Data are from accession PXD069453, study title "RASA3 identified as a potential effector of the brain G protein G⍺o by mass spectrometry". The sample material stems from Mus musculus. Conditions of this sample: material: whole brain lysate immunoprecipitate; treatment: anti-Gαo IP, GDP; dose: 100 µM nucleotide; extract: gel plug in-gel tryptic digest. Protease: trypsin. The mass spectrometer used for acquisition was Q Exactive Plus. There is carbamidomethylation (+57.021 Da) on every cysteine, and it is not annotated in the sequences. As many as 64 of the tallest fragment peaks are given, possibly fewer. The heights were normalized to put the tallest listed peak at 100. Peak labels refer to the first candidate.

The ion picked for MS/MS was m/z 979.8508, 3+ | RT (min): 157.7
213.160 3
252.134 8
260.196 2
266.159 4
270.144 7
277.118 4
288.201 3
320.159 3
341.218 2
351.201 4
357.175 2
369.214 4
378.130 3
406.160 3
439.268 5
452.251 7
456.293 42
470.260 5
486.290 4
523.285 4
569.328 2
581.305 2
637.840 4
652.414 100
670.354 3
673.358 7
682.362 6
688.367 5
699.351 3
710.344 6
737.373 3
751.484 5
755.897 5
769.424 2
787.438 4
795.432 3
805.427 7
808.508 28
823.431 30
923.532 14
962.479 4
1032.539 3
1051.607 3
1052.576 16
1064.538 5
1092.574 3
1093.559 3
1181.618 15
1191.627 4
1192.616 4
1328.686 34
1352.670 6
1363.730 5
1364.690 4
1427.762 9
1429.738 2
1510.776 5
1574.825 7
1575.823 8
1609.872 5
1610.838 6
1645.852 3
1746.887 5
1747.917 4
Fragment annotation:
252.134: int PAT-H2O
266.159: b2
270.144: int PAT
277.118: int FE
288.201: y2
320.159: int TAF
369.214: int PATV
406.160: int FEE
439.268: y4-NH3
456.293: y4
470.260: int PATVT
581.305: b5
637.840: b12-H2O 2+
652.414: y6
673.358: b13-H2O 2+
682.362: b13 2+
710.344: b6
751.484: y7
755.897: b14 2+
795.432: a7
805.427: b15 2+
808.508: y8
823.431: b7
923.532: y9
1052.576: y10
1092.574: b10
1181.618: y11
1191.627: b11
1328.686: y12
1363.730: b13
1427.762: y13
1510.776: b14
1574.825: y14
1575.823: y14 isotope
1609.872: b15
1645.852: y15
1746.887: y16
Top hit: HKSEVEIPATVTAFVFEEDGVPVPALR
Reliability: 99%
Chemical formula: C134H209N33O41; Intensity explained: 82%; Backbone bonds with an ion: 18 of 26; From protein: Beta-adducin (Add2, Q9QYB8); Residues: 394-420; Protein's organism: Mus musculus; Precursor neutral mass: 2936.531 Da